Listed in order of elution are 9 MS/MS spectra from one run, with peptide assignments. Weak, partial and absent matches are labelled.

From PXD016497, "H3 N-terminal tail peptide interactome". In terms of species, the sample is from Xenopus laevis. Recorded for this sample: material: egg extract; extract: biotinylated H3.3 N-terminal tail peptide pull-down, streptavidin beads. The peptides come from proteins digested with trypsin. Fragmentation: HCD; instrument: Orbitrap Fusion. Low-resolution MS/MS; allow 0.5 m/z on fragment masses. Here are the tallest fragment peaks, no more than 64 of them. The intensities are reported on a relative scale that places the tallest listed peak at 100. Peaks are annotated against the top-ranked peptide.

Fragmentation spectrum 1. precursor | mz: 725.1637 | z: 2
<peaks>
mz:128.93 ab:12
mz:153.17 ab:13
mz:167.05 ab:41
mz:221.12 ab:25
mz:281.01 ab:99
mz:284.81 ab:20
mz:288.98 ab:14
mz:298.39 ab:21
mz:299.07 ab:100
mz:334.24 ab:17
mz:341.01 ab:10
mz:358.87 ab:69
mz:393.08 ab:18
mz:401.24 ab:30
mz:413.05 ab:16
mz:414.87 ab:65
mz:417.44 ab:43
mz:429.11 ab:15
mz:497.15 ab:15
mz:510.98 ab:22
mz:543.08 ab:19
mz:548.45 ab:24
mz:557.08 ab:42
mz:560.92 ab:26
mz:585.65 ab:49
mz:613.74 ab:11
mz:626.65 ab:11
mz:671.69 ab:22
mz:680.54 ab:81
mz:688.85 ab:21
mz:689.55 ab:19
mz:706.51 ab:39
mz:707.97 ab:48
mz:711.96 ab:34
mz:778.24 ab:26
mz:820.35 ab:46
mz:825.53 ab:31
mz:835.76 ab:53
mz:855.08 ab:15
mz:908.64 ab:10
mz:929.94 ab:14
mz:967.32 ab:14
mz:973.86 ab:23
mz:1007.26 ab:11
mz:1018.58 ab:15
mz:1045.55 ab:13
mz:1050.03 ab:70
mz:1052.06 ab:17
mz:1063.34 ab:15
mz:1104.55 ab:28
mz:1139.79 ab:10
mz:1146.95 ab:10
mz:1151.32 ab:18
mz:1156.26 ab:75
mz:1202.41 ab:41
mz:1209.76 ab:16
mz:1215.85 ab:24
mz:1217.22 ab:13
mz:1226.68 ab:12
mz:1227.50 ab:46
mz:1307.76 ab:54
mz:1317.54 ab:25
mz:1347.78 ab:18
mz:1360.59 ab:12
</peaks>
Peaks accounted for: no assignments
Top candidate: unidentified

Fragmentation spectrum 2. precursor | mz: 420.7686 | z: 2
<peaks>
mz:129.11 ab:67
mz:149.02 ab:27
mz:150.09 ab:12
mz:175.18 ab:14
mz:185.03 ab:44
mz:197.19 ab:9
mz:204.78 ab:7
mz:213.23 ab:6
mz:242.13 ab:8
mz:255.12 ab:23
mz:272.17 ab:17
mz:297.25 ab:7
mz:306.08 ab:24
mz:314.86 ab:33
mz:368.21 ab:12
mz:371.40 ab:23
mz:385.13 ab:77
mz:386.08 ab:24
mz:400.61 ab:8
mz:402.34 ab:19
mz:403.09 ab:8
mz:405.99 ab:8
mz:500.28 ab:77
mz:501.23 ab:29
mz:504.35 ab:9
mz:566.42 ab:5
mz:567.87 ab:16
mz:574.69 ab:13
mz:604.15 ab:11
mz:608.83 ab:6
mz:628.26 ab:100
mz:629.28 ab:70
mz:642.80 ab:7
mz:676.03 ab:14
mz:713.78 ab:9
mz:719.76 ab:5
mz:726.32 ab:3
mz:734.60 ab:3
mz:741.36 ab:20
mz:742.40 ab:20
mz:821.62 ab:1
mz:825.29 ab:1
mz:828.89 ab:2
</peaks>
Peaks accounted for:
y1 175.18
y2 272.17
y3 385.13
y4 500.28
y5 628.26
y5++ 314.86
y6 741.36
y6++ 371.40
b2 213.23
y2-NH3 255.12
y3-NH3 368.21
a2 185.03
y3 isotope 386.08
y4 isotope 501.23
Top candidate: VLKDLPR
P(correct): 0.95
Share of listed intensity explained: 56% | Bonds covered: 6 of 6

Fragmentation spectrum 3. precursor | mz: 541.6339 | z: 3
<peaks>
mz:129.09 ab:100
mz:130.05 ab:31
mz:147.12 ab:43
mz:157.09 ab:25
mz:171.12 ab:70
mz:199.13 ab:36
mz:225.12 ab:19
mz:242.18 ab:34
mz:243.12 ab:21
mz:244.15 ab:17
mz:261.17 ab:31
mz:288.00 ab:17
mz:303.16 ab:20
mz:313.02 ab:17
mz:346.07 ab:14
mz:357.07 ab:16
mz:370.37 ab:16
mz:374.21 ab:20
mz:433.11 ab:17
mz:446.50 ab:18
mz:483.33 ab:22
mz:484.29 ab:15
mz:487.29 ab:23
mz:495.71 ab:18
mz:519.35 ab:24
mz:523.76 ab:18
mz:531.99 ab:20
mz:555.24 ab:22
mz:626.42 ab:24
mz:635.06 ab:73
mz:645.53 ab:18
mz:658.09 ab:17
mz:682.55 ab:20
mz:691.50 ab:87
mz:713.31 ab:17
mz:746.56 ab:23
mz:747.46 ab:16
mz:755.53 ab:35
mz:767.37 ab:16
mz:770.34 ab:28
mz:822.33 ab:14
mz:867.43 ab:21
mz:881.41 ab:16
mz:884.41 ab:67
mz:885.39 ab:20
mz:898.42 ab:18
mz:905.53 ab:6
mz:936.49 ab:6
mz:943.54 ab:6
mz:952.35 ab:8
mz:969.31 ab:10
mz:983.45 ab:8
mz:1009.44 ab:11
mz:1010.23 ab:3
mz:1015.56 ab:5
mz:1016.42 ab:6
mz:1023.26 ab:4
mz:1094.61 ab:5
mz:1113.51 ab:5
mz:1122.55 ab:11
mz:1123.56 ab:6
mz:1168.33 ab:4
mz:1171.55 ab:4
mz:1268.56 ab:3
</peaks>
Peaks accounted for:
y2 303.16
y6++ 370.37
y9 1009.44
y11++ 626.42
y13++ 755.53
b6 713.31
b7 770.34
b8 884.41
b10++ 555.24
y1-H2O 157.09
y13-H2O++ 746.56
b2-H2O 225.12
b8 isotope 885.39
Top candidate: IEELEVGNSHLVKR
P(correct): 0.35

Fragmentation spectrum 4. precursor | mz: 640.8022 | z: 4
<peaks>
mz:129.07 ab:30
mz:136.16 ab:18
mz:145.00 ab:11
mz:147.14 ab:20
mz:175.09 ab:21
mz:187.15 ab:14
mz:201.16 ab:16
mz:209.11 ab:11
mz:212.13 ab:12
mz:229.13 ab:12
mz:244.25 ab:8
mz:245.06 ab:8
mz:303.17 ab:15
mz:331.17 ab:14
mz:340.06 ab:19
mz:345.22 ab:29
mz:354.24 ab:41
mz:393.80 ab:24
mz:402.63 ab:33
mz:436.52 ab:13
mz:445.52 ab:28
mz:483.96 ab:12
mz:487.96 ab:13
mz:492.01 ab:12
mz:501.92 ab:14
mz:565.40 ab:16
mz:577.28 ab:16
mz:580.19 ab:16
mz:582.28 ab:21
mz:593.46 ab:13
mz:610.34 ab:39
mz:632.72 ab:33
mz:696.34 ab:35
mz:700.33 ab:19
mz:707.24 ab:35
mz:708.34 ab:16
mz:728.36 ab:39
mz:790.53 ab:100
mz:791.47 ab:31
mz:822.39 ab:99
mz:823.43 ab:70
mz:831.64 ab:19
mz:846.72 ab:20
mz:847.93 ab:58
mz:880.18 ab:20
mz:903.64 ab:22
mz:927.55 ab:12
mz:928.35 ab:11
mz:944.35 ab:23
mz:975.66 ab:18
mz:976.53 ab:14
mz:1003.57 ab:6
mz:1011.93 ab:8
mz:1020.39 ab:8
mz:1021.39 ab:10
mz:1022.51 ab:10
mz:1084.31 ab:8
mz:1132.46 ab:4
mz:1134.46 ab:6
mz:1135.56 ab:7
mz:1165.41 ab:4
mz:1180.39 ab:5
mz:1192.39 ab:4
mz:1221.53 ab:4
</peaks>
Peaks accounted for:
y1 175.09
y2 303.17
y8 1084.31
y11++ 728.36
y13++ 822.39
y15++ 927.55
y17++ 1011.93
y20++ 1165.41
b2 145.00
b7 610.34
b8 707.24
b8++ 354.24
b9++ 402.63
b11++ 487.96
a7 582.28
immonium Y 136.16
b8 isotope 708.34
Top candidate: SGSGLHAPPLGMTNRPNM[+15.9949]YMEQR
P(correct): 0.50
Could also be: SGSGLHAPPLGMTNRPNMYM[+15.9949]EQR (0.45)

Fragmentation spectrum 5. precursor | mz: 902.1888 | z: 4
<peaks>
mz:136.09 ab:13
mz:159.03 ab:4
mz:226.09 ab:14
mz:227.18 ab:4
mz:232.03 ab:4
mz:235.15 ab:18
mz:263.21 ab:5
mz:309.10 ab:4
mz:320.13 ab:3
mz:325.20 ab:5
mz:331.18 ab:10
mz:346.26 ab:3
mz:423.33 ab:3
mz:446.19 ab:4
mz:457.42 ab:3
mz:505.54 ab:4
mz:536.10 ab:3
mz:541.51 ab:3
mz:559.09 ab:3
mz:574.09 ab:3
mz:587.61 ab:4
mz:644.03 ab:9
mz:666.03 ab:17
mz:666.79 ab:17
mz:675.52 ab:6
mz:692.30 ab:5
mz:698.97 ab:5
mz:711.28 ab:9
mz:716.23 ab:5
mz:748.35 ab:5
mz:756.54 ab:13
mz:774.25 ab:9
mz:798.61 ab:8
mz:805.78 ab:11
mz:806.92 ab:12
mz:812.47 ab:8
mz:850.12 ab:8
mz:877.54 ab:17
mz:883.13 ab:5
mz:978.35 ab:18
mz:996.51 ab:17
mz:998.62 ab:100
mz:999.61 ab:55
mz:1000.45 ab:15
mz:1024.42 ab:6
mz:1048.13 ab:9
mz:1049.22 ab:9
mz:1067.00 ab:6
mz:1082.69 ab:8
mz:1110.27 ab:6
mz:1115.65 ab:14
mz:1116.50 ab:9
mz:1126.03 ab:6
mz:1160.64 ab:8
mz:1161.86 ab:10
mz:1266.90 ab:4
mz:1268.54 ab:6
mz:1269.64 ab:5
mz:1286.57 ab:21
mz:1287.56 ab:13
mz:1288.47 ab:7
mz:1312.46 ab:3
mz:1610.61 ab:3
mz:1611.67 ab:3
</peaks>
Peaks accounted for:
y2 232.03
y3 331.18
y5 574.09
y6 711.28
y7 812.47
y10++ 541.51
y14++ 806.92
y18++ 998.62
y18+++ 666.03
y19++ 1048.13
y21++ 1160.64
y21+++ 774.25
y31+++ 1115.65
b2 263.21
b3 320.13
b9 978.35
b12 1286.57
b12++ 644.03
b13++ 692.30
b14++ 756.54
b15 1610.61
b15++ 805.78
b20++ 1049.22
b24++ 1312.46
b12-H2O 1268.54
a2 235.15
immonium Y 136.09
immonium W 159.03
b12-H2O isotope 1269.64
b12 isotope 1287.56
b15 isotope 1611.67
Top candidate: YVGGSDRDQPPNPQVPASQCNQWVGITHKDVGR
P(correct): 0.99
Share of listed intensity explained: 57% | Bonds covered: 16 of 32

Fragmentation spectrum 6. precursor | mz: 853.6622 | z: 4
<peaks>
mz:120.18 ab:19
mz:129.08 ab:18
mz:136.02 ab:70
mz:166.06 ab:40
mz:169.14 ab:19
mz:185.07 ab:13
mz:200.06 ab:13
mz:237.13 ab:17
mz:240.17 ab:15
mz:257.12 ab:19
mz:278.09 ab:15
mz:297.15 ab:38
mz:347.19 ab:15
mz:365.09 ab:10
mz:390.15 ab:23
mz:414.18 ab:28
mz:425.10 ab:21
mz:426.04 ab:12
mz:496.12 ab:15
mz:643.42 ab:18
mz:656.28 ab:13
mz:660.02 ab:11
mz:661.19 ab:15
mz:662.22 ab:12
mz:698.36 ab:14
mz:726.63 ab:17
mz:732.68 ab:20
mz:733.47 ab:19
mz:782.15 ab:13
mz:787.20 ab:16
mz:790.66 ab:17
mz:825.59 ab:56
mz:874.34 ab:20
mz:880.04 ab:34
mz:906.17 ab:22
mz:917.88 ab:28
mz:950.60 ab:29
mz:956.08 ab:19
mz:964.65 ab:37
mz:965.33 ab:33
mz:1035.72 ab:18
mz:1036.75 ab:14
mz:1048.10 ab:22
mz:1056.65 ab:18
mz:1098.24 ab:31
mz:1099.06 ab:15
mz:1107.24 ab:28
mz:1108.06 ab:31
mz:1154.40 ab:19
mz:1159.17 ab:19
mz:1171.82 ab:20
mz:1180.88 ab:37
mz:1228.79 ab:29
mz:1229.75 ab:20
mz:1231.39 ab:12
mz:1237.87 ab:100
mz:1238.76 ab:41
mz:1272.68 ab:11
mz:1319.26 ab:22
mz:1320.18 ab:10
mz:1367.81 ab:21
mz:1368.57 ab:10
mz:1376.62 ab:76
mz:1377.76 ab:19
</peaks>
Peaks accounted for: no assignments
Top candidate: unidentified

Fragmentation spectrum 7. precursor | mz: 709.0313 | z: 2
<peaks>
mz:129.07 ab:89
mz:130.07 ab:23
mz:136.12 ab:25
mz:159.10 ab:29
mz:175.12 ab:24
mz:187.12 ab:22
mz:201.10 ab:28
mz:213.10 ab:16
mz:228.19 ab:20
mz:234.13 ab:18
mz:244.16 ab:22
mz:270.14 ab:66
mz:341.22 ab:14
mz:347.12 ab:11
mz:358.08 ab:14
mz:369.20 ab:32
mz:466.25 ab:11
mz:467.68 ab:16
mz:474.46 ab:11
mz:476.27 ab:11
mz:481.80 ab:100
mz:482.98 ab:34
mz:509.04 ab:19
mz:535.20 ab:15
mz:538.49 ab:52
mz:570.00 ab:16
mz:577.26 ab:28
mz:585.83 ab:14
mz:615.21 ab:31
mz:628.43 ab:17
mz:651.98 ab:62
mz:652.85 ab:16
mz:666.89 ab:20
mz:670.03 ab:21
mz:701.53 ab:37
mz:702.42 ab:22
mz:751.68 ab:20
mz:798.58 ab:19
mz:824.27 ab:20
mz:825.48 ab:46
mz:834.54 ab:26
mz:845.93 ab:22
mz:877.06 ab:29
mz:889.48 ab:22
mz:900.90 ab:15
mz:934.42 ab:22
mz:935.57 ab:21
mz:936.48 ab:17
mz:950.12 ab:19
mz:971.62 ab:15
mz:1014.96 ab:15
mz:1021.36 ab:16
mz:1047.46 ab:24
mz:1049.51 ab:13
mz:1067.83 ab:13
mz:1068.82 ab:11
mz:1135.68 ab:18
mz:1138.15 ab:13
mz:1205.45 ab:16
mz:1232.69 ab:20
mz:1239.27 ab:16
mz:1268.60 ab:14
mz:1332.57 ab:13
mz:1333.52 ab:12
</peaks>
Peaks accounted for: no assignments
Top candidate: none found

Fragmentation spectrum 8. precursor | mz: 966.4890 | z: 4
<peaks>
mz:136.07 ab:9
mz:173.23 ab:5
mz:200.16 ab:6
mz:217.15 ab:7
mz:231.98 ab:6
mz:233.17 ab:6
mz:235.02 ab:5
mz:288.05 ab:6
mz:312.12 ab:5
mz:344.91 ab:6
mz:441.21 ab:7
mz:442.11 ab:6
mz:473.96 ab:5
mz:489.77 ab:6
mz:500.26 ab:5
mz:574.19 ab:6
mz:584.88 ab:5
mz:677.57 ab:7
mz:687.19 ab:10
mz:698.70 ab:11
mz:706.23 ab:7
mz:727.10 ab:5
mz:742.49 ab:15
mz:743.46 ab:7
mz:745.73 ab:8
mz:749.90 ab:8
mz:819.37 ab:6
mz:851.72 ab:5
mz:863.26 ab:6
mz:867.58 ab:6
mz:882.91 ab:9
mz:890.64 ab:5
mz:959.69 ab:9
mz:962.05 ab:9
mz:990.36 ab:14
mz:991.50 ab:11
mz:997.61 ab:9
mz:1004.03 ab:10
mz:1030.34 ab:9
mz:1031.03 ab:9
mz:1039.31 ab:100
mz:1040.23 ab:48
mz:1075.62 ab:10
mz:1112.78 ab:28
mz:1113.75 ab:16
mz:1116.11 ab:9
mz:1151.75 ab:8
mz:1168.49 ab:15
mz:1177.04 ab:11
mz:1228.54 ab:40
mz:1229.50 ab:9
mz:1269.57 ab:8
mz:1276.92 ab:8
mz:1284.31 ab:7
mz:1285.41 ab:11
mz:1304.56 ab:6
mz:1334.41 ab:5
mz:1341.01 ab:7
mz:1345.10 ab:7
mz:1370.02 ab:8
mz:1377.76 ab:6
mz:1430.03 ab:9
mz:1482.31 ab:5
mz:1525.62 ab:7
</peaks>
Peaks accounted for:
y9 997.61
y13++ 727.10
y16++ 882.91
y19++ 1039.31
y20+++ 742.49
y21++ 1177.04
y22++ 1228.54
y24++ 1334.41
y25++ 1377.76
y19-H2O++ 1030.34
y19-H2O+++ 687.19
y20++ or y10 1112.78
a11 or y21-NH3++ 1168.49
parent-H2O++++ 962.05
immonium Y 136.07
Top candidate: EMAQYASNITSVLCQFPSQQIANILDSHAATLNRK
P(correct): 0.90
Share of listed intensity explained: 41% | Bonds covered: 9 of 34

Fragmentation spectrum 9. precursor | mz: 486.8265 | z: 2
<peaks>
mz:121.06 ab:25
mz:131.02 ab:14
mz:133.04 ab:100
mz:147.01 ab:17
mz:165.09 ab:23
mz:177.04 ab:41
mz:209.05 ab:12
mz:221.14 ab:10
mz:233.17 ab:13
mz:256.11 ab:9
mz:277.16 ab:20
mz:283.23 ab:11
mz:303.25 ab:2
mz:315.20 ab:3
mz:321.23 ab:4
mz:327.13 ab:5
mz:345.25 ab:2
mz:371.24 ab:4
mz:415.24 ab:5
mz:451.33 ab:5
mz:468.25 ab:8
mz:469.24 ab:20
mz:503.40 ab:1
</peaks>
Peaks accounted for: no assignments
Top candidate: no peptide assigned